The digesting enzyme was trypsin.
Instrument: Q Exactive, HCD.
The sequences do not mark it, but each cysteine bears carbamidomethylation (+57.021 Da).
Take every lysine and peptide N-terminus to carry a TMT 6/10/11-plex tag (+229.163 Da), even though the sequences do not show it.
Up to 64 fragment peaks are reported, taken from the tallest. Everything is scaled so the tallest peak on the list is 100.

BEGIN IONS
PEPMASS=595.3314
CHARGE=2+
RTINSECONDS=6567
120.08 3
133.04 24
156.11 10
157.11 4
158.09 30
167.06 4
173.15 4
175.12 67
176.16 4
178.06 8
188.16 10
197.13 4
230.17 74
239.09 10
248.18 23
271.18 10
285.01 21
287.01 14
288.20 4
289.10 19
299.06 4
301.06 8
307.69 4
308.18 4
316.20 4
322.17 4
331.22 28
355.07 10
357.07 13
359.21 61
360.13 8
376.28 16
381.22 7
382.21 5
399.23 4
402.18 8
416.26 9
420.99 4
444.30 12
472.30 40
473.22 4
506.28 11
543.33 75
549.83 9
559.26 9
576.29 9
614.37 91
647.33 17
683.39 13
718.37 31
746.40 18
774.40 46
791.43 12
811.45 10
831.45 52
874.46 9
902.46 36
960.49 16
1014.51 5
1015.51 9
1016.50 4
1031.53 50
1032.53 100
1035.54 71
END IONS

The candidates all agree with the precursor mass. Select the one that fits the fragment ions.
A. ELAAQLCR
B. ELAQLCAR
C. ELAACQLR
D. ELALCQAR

C.

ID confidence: 99%
Annotation: 133.04: imm C(cam); 157.11: y(1)-H2O; 158.09: y(1)-NH3; 175.12: y(1); 230.17: intact tag; 271.18: y(2)-NH3; 288.20: y(2); 289.10: CQ internal; 331.22: a(1); 359.21: b(1); 360.13: ACQ internal; 399.23: y(3)-NH3; 402.18: CQL internal; 416.26: y(3); 444.30: a(2); 472.30: b(2); 473.22: ACQL internal; 543.33: b(3); 559.26: y(4)-NH3; 576.29: y(4); 614.37: b(4); 647.33: y(5); 718.37: y(6); 746.40: a(5); 774.40: b(5); 831.45: y(7); 874.46: a(6); 902.46: b(6)